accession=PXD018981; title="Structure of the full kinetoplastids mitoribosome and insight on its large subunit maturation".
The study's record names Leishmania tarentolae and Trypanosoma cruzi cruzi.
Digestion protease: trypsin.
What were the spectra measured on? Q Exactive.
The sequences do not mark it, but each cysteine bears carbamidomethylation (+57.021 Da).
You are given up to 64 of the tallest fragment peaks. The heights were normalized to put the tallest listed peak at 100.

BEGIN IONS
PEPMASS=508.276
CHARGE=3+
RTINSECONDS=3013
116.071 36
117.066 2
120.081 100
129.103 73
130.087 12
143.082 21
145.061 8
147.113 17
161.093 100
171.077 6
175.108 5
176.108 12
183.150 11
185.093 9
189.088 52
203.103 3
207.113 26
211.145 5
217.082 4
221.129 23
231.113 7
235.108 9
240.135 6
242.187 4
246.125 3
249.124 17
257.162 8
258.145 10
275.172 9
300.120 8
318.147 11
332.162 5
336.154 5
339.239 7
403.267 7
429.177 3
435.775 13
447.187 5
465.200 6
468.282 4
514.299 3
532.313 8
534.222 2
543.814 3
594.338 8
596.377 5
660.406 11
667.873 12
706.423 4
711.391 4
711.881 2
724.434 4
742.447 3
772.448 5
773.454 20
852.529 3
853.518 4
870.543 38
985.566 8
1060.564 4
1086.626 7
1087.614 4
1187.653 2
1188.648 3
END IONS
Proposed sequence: TSFTTDPLKEKQK
Certainty: confident
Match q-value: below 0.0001 | Neutral mass: 1521.806 Da | Residues the ladder does not order: P7-L8
Fragment matches:
* 120.081 = immonium F
* 161.093 = a2
* 129.103 = y1-H2O
* 189.088 = b2
* 870.543 = y7
* 207.113 = int. SF-CO
* 221.129 = int. FT-CO
* 147.113 = y1
* 249.124 = int. FT
* 435.775 = y7^2
* 130.087 = y1-NH3
* 667.873 = y11^2
* 183.150 = int. PL-CO
* 318.147 = b3-H2O
* 660.406 = y5
* 258.145 = y2-NH3
* 185.093 = int. TT-H2O
* 235.108 = int. SF
* 275.172 = y2
* 594.338 = y10^2
* 257.162 = y2-H2O
* 532.313 = y4
* 985.566 = y8
* 231.113 = int. FT-H2O
* 1086.626 = y9
* 339.239 = int. PLK
* 403.267 = y3
* 171.077 = b2-H2O
* 465.200 = int. FTTD
* 211.145 = int. PL
* 596.377 = int. PLKEK
* 175.108 = int. TT-CO
* 336.154 = b3
* 724.434 = int. PLKEKQ
* 242.187 = int. LK
* 468.282 = int. PLKE
* 853.518 = y7-NH3
* 217.082 = int. TD
* 711.391 = y12^2
* 514.299 = y4-H2O
* 852.529 = y7-H2O
* 203.103 = int. TT
* 543.814 = y9^2